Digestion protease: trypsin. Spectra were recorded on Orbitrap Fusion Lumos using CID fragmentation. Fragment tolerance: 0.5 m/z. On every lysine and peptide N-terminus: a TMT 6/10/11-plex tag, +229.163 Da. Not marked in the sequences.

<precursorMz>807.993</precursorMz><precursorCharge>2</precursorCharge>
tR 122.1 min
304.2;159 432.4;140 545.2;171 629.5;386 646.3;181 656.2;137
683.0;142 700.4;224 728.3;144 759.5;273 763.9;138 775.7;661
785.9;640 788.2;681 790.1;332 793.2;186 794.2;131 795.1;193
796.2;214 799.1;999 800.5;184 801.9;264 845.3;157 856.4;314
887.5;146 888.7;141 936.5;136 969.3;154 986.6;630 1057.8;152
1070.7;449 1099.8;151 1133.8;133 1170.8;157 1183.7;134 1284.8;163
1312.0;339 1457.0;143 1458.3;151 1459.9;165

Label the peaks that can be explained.
629.5 → y6
728.3 → y7 +V
856.4 → y8 +Q
1070.7 → y10 +TL
1183.7 → y11 +L
1284.8 → y12 +T
432.4 → b2 +TT
545.2 → b3 +L
646.3 → b4 +T
759.5 → b5 +L
887.5 → b6 +Q
986.6 → b7 +V
1099.8 → b8 +I
1170.8 → b9 +A
799.1 → precursor-H2O++

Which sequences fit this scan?
TTLTLQVIAAAQR
Conf.: high, 99%

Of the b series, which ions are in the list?
b2, b3, b4, b5, b6, b7, b8 and b9.

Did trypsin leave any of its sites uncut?
The peptide contains none.

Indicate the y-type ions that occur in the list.
y6, y7, y8, y10, y11 and y12.